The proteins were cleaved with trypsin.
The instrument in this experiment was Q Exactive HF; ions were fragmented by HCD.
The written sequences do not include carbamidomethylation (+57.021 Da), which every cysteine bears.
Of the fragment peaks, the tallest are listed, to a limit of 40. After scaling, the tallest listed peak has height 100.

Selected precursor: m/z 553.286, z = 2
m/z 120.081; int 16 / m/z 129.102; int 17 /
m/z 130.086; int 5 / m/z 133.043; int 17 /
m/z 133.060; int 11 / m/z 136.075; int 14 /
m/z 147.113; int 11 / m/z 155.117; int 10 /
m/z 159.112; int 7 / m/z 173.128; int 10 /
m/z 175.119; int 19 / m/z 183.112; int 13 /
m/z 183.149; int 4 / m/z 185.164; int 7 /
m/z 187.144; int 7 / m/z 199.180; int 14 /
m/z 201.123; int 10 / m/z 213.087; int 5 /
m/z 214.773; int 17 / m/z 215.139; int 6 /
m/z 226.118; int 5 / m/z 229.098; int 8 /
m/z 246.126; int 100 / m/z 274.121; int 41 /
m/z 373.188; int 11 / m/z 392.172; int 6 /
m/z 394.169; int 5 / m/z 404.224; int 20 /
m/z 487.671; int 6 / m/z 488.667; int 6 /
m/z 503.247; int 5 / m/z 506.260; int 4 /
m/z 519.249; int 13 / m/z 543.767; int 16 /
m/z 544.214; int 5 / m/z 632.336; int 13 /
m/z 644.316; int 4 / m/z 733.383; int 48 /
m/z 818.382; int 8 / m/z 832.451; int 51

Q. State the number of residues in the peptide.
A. The peptide has 9 residues.

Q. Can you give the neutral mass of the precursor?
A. The expression (m/z − 1.00728) × 2 evaluates to 1104.557 Da.

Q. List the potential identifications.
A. CLVTLDTQR
Match confidence: 0.99

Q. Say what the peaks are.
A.
| m/z | ion |
|---|---|
| 175.119 | y1 |
| 404.224 | y3 |
| 519.249 | y4 |
| 632.336 | y5 |
| 733.383 | y6 |
| 832.451 | y7 |
| 274.121 | b2 |
| 373.188 | b3 |
| 133.043 | a1 |
| 246.126 | a2 |
| 173.128 | int VT-CO |
| 183.112 | int VT-H2O |
| 187.144 | int TL-CO |
| 201.123 | int VT |
| 215.139 | int TL |

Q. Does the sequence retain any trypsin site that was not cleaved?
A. No site was missed.

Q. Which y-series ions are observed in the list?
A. y1, y3, y4, y5, y6 and y7.

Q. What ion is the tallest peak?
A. The ion at m/z 246.126 is a2, corresponding to the first 2 residues (CL), charge 1+, minus CO.

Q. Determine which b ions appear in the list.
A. b2 and b3.